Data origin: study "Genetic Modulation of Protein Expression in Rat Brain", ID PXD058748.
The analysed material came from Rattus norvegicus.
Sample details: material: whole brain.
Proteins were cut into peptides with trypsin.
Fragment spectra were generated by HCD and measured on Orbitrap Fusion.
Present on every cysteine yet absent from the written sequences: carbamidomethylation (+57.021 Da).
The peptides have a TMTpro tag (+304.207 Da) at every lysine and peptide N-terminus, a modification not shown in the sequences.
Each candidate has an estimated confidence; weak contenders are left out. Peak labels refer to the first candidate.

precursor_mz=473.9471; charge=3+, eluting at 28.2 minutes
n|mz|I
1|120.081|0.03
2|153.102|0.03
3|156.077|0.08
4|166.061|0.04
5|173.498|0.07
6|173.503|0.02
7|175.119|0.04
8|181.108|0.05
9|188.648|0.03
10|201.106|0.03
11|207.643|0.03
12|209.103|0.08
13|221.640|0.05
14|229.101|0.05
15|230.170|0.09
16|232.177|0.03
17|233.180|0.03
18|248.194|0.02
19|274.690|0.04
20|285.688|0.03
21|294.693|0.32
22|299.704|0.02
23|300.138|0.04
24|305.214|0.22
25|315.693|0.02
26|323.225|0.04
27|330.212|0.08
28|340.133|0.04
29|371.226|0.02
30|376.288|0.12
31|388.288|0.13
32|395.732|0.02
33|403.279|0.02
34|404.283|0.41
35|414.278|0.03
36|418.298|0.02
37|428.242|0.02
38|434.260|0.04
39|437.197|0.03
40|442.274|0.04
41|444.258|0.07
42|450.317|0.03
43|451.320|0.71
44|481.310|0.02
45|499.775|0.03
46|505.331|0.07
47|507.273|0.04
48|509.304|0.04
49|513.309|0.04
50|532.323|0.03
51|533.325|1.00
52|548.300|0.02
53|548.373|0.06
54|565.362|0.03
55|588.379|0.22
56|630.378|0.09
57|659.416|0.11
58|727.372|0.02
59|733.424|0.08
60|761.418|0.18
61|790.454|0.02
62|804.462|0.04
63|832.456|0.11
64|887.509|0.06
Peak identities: 533.325 = b2, 451.320 = y1, 404.283 = b1, 294.693 = y2^2+, 305.214 = whole tag, 588.379 = y2, 761.418 = b4, 376.288 = a1, 659.416 = y3, 832.456 = b5, 630.378 = b3, 733.424 = a4, 330.212 = y3^2+, 209.103 = int(AH), 444.258 = y5^2+, 505.331 = a2, 887.509 = y5, 229.101 = int(PM), 181.108 = int(AH-CO), 804.462 = a5, 300.138 = int(PMA), 437.197 = int(PMAH), 201.106 = int(PM-CO), 499.775 = y6-H2O^2+, 395.732 = y4^2+, 790.454 = y4
Sequences that fit:
1. VEPMAHK, near certain, 99%
Modifications: only the fixed ones | Precursor error: -0.4 ppm | Explained intensity: 75% | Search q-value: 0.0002 | From protein: Erythrocyte membrane protein band 4.1-like 2 (Epb41l2, A0A0G2K162) | Location: 770-776 | Species: Rattus norvegicus | Precursor neutral mass: 1418.819 Da | Order not fixed by the main ion series: none